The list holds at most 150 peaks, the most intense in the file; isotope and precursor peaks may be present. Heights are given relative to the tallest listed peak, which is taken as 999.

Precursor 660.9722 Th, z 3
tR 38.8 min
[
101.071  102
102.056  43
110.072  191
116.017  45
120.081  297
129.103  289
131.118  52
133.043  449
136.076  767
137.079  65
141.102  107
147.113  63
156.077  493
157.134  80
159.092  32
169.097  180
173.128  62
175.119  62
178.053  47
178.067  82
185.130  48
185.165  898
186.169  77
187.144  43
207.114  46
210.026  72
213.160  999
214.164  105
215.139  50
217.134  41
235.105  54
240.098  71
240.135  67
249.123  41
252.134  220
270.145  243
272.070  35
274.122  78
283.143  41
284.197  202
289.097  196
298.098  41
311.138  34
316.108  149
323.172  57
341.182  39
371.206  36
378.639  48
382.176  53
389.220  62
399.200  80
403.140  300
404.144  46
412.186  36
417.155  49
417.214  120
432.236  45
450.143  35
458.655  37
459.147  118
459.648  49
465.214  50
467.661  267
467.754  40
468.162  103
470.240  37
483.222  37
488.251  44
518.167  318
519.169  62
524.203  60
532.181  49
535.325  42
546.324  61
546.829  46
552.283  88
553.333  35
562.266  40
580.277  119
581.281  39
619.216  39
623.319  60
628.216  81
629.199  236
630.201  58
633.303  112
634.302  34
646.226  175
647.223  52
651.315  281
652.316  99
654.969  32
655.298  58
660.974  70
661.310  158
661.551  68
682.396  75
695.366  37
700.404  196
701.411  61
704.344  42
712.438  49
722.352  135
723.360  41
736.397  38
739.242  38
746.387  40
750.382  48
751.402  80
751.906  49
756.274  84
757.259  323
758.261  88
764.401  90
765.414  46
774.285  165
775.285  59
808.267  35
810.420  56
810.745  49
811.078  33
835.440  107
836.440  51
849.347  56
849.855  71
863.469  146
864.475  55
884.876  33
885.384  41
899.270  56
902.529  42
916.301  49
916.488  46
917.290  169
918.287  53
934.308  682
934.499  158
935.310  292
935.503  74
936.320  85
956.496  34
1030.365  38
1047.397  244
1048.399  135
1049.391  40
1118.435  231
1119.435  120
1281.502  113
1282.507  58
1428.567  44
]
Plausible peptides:
* VLAPATFYAIC(cam)QQDSC(cam)H - 0.99
PTMs: carbamidomethylation on C11 and carbamidomethylation on C16
Elemental formula: C86H129N23O27S2
Calculated mass: 1979.8870 Da
Precursor error: +3.9 ppm
Matched intensity: 79%
Bond coverage: 13 of 16
Protein: von Willebrand factor (VWF, P04275)
Location: 2153-2169
Organism: Homo sapiens
Neutral mass: 1979.895 Da
Stretches of unproven order: V1-L2, P4-T6
Labelled peaks:
- 101.071: Q immonium
- 110.072: H immonium
- 120.081: F immonium
- 133.043: C(cam) immonium
- 136.076: Y immonium
- 137.079: Y immonium 13C
- 141.102: internal-AP-CO
- 156.077: y1
- 157.134: internal-LA-CO
- 169.097: internal-AP
- 185.130: internal-LA
- 185.165: a2
- 186.169: a2 13C
- 213.160: b2
- 214.164: b2 13C
- 240.135: internal-APA
- 249.123: internal-TF
- 252.134: internal-PAT-H2O
- 270.145: internal-PAT
- 274.122: internal-IC(cam)
- 283.143: internal-FY-CO
- 284.197: b3
- 289.097: internal-C(cam)Q
- 298.098: y2-H2O
- 311.138: internal-FY
- 316.108: y2
- 341.182: internal-APAT
- 378.639: y6-H2O++
- 382.176: internal-FYA
- 403.140: y3
- 404.144: y3 13C
- 412.186: internal-TFY
- 417.155: internal-C(cam)QQ
- 417.214: internal-PATF
- 458.655: y7-H2O++
- 459.147: y7-NH3++
- 459.648: y7-NH3++ 13C
- 467.661: y7++
- 468.162: y7++ 13C
- 483.222: internal-ATFY
- 518.167: y4
- 519.169: y4 13C
- 524.203: y8++
- 532.181: internal-C(cam)QQD
- 535.325: b6-H2O
- 553.333: b6
- 580.277: internal-PATFY
- 581.281: internal-PATFY 13C
- 628.216: y5-H2O
- 629.199: y5-NH3
- 630.201: y5-NH3 13C
- 646.226: y5
- 651.315: internal-PATFYA
- 652.316: internal-PATFYA 13C
- 654.969: p-H2O+++
- 655.298: p-NH3+++
- 660.974: p+++
- 661.310: p+++ 13C
- 682.396: b7-H2O
- 700.404: b7
- 701.411: b7 13C
- 756.274: y6-H2O
- 757.259: y6-NH3
- 758.261: y6-NH3 13C
- 774.285: y6
- 775.285: y6 13C
- 863.469: b8
- 864.475: b8 13C
- 884.876: y15++
- 885.384: y15++ 13C
- 916.301: y7-H2O
- 916.488: b9-H2O
- 917.290: y7-NH3
- 918.287: y7-NH3 13C
- 934.308: y7
- 934.499: b9
- 935.310: y7 13C
- 935.503: b9 13C
- 936.320: y7 13C2
- 1030.365: y8-NH3
- 1047.397: y8
- 1048.399: y8 13C
- 1118.435: y9
- 1119.435: y9 13C
- 1281.502: y10
- 1282.507: y10 13C
- 1428.567: y11

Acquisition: The material is from Homo sapiens. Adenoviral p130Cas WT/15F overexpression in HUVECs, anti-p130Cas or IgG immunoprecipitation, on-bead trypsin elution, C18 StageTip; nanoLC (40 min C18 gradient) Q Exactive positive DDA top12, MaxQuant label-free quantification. Sample details: strain: HUVEC; material: endothelial cell lysate immunoprecipitate; method: nanoLC-MS/MS Q Exactive, label-free DDA. MS/MS fragmentation: HCD.